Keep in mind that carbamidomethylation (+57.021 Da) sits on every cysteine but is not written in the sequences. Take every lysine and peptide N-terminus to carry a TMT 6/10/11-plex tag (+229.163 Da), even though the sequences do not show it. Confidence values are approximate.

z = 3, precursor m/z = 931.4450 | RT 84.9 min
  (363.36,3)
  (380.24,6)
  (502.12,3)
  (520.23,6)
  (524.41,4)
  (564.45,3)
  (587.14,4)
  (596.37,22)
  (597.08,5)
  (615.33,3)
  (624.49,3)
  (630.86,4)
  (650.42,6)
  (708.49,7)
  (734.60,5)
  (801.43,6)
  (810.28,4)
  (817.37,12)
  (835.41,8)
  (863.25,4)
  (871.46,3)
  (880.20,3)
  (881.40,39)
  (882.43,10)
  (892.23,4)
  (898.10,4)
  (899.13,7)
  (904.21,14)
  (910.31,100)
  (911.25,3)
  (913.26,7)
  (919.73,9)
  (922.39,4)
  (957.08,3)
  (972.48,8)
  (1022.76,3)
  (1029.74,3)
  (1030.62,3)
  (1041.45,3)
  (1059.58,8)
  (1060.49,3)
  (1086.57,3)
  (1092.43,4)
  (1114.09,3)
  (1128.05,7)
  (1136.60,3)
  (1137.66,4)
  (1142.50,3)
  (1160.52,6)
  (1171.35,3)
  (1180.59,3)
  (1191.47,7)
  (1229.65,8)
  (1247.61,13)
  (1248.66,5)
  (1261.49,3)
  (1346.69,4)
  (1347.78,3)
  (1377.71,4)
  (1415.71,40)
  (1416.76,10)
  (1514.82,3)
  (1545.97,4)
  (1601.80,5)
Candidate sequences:
#1 M[+15.9949]SGECAPNVSVS[-18.0106]VSTSHTTISGGGSR (prob. 80%)
Neutral mass: 2791.313 Da
Assigned peaks: 520.23 = y6+, 835.41 = y9+, 972.48 = y10+, 1059.58 = y11+, 1160.52 = y12+, 1247.61 = y13+, 624.49 = y13++, 1346.69 = y14+, 1415.71 = y15+, 708.49 = y15++, 1514.82 = y16+, 1601.80 = y17+, 801.43 = y17++, 1136.60 = y23++, 650.42 = b4+, 810.28 = b5+, 881.40 = b6+, 1092.43 = b8+, 1191.47 = b9+, 596.37 = b9++, 1377.71 = b11+, 1180.59 = b21++, 1041.45 = y11-H2O+, 1142.50 = y12-H2O+, 1261.49 = b10-NH3+, 817.37 = b14++ or y9-H2O+, 882.43 = b6+ M+1, 1060.49 = y11+ M+1, 1248.66 = y13+ M+1, 1347.78 = y14+ M+1, 1416.76 = y15+ M+1

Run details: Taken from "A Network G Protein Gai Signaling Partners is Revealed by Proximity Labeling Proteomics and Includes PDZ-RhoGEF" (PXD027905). This one is from Homo sapiens. The study used BioID2 proximity labeling in intact cells to find proteins that selectively interact with the GTP-bound (active) form of Gαi1. Biotinylated proteins from cells expressing BioID2-tagged Gαi1 constructs, including a constitutively active mutant, were compared by TMT 10-plex quantitative proteomics. All conditions are multiplexed in one pooled, fractionated sample. The proteins underwent trypsin digestion. Instrument and fragmentation method: Orbitrap Fusion, CID. The fragment scans are low resolution (about ±0.5 m/z).